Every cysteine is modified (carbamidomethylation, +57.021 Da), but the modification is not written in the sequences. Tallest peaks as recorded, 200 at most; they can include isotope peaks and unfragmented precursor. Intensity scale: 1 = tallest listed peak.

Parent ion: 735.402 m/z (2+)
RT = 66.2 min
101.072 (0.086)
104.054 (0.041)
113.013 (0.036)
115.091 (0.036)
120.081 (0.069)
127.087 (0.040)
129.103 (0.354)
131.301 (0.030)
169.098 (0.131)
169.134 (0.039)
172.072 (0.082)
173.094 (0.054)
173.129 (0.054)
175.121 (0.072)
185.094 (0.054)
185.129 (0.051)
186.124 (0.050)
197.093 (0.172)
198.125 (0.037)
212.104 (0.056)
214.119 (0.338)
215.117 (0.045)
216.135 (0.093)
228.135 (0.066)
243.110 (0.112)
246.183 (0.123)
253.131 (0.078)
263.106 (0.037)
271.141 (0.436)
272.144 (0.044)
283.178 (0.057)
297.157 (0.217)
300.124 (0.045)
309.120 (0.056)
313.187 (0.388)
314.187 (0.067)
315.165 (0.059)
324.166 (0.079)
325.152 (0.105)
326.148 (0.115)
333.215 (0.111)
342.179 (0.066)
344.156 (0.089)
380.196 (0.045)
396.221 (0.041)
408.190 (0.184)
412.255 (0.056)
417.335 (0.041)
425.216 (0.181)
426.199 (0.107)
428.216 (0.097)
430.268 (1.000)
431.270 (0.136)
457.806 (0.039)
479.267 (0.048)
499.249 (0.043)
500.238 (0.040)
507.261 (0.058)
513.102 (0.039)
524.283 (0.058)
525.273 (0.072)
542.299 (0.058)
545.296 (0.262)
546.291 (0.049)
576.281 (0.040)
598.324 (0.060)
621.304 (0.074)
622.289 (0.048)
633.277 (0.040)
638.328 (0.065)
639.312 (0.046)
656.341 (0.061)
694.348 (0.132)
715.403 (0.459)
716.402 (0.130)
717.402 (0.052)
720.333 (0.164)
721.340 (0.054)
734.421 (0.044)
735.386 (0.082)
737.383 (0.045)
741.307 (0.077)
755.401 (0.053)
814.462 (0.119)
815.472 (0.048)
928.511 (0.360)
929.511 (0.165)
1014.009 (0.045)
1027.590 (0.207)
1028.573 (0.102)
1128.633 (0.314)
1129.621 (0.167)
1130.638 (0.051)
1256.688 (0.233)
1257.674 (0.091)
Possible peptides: {"VNGATVNVGIDPSKV": "98%"}
PTMs: none | Theoretical neutral mass: 1468.7886 Da | Share of listed intensity explained: 68% | From protein: KOW domain-containing protein (AXG93_3256s1440, A0A176VK13) | Protein positions: 146-160 | Specificity: one end was not made by the enzyme | Order not fixed by the main ion series: V1-N2, G9-I10, K14-V15
Assigned peaks:
y2: 246.183
y3: 333.215
y4: 430.268
y5: 545.296
y7: 715.403
y8: 814.462
y9: 928.511
y10: 1027.590
y11: 1128.633
y13: 1256.688
b2: 214.119
b3: 271.141
b4: 342.179
b6: 542.299
b7: 656.341
b8: 755.401
y4-H2O: 412.255
b2-NH3: 197.093
b3-H2O: 253.131
b4-H2O: 324.166
b4-NH3: 325.152
b5-H2O: 425.216
b5-NH3: 426.199
b6-H2O: 524.283
b6-NH3: 525.273
b7-H2O: 638.328
b7-NH3: 639.312
a2: 186.124
int. NG: 172.072
int. AT: 173.094
int. PS: 185.094
int. SK-H2O: 198.125
int. SK: 216.135
int. NGA: 243.110
int. TVN-H2O: 297.157
int. VNV: 313.187
int. TVN: 315.165
int. NGAT: 344.156
int. DPSK: 428.216
b3 iso1: 272.144
int. VNV iso1: 314.187
y4 iso1: 431.270
y7 iso1: 716.402
y7 iso2: 717.402
y8 iso1: 815.472
y9 iso1: 929.511

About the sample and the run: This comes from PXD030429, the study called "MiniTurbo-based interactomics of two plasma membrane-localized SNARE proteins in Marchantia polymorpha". Organism(s): Marchantia polymorpha. Streptavidin or Myc-Trap pulldown, on-bead trypsin digestion, stage-tip desalting; nanoLC C18 (EASY-nLC) coupled to Q Exactive (Plus), DDA Top10/Top15 HCD. The proteins underwent trypsin digestion. Instrument and fragmentation method: Q Exactive, HCD.